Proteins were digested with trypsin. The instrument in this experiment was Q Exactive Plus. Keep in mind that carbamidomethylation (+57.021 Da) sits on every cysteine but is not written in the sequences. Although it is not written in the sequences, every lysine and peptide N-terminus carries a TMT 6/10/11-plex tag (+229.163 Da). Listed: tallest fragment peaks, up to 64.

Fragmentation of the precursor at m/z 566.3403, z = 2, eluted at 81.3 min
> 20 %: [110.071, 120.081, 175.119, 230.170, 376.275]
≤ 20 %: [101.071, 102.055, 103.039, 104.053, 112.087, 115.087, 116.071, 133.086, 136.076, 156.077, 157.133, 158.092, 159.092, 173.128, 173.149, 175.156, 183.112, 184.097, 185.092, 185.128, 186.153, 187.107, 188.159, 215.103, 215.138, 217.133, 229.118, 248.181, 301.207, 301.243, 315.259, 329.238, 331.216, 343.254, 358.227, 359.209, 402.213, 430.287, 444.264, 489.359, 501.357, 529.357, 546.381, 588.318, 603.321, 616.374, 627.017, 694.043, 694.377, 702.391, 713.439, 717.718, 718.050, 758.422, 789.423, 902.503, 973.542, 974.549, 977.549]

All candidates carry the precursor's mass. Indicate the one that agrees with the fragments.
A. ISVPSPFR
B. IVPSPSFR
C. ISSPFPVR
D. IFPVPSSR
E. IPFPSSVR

Option A: ISVPSPFR. In terms of matched b and y ions, the counts are 8 for A, 3 for B, 5 for C, 3 for D and 3 for E.

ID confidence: secure, 98%
Ions assigned: 175.12 y1 | 603.32 y5 | 702.39 y6 | 789.42 y7 | 343.25 b1 | 430.29 b2 | 529.36 b3 | 713.44 b5 | 158.09 y1-NH3 | 402.21 y3-NH3 | 315.26 a1 | 501.36 a3 | 112.09 imm(R-NH3) | 120.08 imm(F) | 230.17 intact tag